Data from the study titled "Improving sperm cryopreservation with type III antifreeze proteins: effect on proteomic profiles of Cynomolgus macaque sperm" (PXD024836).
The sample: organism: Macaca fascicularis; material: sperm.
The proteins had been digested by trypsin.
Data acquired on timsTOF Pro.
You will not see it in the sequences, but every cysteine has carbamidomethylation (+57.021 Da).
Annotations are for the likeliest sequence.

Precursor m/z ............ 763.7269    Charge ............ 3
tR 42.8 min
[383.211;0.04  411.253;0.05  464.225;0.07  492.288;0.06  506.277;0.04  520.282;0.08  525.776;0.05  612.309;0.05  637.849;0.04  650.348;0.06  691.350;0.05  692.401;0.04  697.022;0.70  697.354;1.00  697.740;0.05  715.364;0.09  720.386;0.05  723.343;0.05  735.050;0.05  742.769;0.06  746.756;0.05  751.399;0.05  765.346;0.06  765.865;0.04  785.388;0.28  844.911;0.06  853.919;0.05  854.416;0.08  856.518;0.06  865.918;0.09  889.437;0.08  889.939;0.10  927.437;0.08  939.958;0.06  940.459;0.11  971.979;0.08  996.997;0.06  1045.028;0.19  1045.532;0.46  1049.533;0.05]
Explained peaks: y19+++ M+1 (697.354); y19+++ (697.022); y19++ M+1 (1045.532); y14++ (785.388); y19++ (1045.028); y17++ M+1 (940.459); y16++ M+1 (889.939); y8+ (927.437); y16++ (889.437); y15++ M+1 (854.416); y8++ (464.225); y15-H2O++ (844.911); y17++ (939.958); y15++ (853.919); b4+ (411.253)
What it could be:
* SLPITAHPEVFGLHENADITK 90%
Calculated monoisotopic mass: 2288.1801 Da
Intensity explained: 71%
Cleavages seen: 6 of 20
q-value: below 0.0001
Measured neutral mass: 2288.159 Da
Stretches of unproven order: S1-L2, P3-I4, P8-L13, H14-K21